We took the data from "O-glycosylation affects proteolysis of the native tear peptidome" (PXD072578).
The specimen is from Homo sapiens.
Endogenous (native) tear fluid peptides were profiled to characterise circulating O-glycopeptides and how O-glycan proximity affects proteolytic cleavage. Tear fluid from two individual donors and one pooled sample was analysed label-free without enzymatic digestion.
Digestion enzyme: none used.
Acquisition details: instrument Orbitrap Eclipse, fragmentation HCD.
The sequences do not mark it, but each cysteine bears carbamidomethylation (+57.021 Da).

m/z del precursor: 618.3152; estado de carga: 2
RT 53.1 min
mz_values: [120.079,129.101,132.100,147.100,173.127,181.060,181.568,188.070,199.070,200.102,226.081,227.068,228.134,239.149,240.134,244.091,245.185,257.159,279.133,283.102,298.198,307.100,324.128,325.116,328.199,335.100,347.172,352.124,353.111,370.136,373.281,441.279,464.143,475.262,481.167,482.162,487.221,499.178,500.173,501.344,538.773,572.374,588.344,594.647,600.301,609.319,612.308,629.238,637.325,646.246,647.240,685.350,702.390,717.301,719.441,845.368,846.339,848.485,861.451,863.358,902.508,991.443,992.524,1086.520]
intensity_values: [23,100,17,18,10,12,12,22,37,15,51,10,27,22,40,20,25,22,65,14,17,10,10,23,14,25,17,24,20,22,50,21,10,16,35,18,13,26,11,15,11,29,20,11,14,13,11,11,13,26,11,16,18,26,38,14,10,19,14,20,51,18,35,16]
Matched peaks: 120.08 [immonium F], 132.10 [y1], 226.08 [b2-H2O], 227.07 [b2-NH3], 244.09 [b2], 245.19 [y2], 283.10 [b3-H2O], 347.17 [FAQ internal], 370.14 [b4-H2O], 373.28 [y3], 441.28 [AQKL internal], 475.26 [FAQK internal], 487.22 [b9-H2O++], 499.18 [b5-H2O], 501.34 [y4], 572.37 [y5], 609.32 [parent-H2O++], 646.25 [b6-H2O], 719.44 [y6], 848.49 [y7], 863.36 [b8], 991.44 [b9], 992.52 [y9], 1086.52 [b10-H2O]
Candidates, best first:
#1 ENGSEFAQKLL | 99%
Molecular formula: C54H86N14O19
Error: -2.8 ppm
Share of listed intensity explained: 39%
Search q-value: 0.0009
Organism: Homo sapiens
Order not shown by the fragments: E1-N2, G3-S4